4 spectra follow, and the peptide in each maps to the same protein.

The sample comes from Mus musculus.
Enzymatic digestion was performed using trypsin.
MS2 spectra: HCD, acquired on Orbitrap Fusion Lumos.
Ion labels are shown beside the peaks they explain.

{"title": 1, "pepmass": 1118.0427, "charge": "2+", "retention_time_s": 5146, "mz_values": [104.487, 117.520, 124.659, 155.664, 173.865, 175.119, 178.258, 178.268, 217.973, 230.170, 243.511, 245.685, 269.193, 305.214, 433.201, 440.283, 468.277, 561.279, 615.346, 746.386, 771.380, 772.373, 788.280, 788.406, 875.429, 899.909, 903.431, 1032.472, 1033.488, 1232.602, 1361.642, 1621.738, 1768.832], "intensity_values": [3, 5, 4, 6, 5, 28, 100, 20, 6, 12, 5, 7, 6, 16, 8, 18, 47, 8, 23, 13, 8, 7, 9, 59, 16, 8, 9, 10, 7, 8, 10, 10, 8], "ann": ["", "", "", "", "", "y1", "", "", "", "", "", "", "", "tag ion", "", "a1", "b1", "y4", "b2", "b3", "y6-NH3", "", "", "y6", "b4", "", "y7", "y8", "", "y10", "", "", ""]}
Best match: [TMTpro]-YFMEQTVEDNLAWER (99%)

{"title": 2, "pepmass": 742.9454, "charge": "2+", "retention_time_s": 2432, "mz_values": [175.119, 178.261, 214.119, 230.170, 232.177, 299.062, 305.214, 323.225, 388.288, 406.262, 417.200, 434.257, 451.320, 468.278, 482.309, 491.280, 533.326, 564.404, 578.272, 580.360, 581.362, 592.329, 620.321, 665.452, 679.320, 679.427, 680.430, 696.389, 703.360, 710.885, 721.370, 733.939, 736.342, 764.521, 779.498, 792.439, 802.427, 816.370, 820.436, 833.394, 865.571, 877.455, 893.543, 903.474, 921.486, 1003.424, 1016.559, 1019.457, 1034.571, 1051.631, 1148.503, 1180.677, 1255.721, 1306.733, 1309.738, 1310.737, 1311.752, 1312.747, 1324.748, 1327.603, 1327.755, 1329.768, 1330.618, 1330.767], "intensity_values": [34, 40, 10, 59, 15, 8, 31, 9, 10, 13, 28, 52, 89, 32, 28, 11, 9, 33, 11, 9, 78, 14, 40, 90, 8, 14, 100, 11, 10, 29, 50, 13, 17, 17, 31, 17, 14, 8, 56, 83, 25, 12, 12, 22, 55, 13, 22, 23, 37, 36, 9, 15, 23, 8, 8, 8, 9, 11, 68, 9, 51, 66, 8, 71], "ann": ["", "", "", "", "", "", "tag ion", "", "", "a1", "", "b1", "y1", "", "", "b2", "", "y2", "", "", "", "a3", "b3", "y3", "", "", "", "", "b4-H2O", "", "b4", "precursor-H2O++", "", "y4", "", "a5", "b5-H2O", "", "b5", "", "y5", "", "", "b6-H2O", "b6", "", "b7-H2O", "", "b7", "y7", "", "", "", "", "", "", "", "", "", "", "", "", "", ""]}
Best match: [TMTpro]-EGETVTLK[TMTpro] (99%)

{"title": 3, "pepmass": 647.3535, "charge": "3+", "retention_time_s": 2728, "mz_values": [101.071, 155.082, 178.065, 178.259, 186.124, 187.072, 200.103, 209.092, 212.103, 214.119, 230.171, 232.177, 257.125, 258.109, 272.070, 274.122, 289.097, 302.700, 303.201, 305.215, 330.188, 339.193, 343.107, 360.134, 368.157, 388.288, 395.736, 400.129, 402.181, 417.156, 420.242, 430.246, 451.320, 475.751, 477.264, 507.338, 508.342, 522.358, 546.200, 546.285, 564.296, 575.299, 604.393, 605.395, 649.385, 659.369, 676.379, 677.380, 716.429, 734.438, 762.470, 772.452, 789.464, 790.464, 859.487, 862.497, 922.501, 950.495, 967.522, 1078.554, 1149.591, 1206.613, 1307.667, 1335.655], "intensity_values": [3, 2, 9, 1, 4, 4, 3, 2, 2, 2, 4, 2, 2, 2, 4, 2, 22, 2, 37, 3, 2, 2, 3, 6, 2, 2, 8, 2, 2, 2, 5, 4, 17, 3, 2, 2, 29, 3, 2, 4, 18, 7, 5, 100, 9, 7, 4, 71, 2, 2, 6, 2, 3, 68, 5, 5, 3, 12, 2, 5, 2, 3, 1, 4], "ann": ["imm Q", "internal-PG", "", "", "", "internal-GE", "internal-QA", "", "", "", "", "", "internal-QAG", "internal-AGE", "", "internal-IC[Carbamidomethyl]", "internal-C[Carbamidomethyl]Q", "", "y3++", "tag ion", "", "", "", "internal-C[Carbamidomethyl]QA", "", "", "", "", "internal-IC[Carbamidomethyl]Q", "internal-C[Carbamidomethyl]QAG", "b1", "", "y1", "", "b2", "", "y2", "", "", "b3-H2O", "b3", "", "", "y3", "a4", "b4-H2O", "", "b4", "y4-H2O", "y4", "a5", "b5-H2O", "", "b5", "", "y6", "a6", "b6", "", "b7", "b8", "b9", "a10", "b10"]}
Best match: [TMTpro]-DGSLIC[Carbamidomethyl]QAGEPGK[TMTpro] (99%)

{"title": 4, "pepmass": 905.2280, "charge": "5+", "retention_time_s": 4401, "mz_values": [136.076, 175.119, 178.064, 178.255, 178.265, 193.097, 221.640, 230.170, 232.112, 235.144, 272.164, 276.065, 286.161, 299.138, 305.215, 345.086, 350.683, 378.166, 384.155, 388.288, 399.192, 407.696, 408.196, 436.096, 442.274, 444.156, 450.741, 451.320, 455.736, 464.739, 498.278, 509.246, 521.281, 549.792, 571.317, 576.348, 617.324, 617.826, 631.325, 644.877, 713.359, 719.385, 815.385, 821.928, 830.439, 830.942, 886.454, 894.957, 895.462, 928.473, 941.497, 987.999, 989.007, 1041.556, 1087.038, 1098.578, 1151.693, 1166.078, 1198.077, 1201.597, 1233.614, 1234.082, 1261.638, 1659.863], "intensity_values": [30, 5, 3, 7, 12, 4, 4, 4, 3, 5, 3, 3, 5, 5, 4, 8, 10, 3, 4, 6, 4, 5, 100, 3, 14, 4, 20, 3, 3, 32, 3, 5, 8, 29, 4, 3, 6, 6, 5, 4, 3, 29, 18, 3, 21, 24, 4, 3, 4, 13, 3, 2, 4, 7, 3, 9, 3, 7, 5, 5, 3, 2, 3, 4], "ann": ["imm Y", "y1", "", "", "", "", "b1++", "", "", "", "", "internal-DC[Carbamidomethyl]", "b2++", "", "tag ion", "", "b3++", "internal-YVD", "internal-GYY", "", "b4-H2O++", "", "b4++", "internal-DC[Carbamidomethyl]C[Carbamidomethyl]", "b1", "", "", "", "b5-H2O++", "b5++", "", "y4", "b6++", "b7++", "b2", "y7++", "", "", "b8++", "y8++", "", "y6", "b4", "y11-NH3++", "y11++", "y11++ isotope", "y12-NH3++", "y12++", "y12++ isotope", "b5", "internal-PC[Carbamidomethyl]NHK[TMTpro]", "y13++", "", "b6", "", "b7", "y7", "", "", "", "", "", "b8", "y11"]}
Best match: [TMTpro]-HEEDLLGYYVDC[Carbamidomethyl]C[Carbamidomethyl]VAGTNM[Oxidation]WEPC[Carbamidomethyl]NHK[TMTpro]PIGYNR (99%)

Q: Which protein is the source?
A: Myomesin 2 (Myom2, Q14BI5).

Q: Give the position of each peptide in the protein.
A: YFMEQTVEDNLAWER (129-143), DGSLICQAGEPGK (190-202), EGETVTLK (291-298), HEEDLLGYYVDCCVAGTNMWEPCNHKPIGYNR (637-668).

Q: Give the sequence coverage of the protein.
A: Residue count: 68 covered of 1463 total (5%).